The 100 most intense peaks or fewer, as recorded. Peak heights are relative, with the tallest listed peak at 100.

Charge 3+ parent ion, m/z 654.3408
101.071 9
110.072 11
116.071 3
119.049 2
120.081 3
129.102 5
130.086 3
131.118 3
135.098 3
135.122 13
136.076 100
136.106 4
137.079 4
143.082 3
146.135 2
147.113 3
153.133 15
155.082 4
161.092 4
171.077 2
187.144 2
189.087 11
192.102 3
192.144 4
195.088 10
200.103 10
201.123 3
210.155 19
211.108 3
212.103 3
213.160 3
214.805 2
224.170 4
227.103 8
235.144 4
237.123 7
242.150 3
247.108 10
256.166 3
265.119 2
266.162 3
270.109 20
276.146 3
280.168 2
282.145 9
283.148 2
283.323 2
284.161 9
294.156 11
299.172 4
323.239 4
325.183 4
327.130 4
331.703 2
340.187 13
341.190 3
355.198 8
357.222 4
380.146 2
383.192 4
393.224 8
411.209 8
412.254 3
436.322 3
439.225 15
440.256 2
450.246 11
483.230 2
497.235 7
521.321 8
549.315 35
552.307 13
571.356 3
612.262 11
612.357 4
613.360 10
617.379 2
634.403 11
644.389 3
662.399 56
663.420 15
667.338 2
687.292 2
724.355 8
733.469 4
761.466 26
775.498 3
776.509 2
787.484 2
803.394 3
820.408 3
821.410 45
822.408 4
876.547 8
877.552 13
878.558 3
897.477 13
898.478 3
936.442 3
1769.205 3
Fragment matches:
- immonium Y, 136.076
- b7, 662.399
- y8, 821.410
- b6, 549.315
- b8, 761.466
- internal DPG, 270.109
- y2, 210.155
- y1, 153.133
- y4, 439.225
- y5, 552.307
- y1-H2O, 135.122
- b5, 450.246
- immonium H, 110.072
- internal PGDIND, 612.262
- b3, 294.156
- a7, 634.403
- b2, 195.088
- internal YT-H2O, 247.108
- b4, 393.224
- y8++, 411.209
- y7, 724.355
- a6, 521.321
- internal PGDIN, 497.235
- internal YT-CO, 237.123
- y2-H2O, 192.144
- a8, 733.469
- y8 13C, 822.408
- immonium Y 13C, 137.079
- y3, 325.183
- internal PGDI, 383.192
- y1-NH3, 136.106
- internal PG, 155.082
- internal GVV, 256.166
- b3-H2O, 276.146
- y9, 936.442
- a3, 266.162
- y8-H2O, 803.394
- b7-H2O, 644.389
- y4-H2O++, 211.108
- internal VL, 213.160
- internal YTD, 380.146
- b7++, 331.703
- y6, 667.338
- internal YT, 265.119
Sequence: HGVVGVLVYTDPGDINDGK(+6) 99%
Chemical formula: C80[13C]6H135N23O29
Cleavages seen: 16 of 18
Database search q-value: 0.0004
Observed mass: 1960.001 Da
Order not shown by the fragments: H1-G2, Y9-T10

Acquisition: Sample organism: Mus musculus. The study measures protein turnover and expression of intestinal epithelial cell proteins in mice by in vivo stable isotope labelling over time. Five intestinal segments are compared, and germ-free mice are compared with conventionally raised mice. Recorded for this sample: treatment: germ-free. Cleavage enzyme: trypsin. Fragmentation technique: HCD.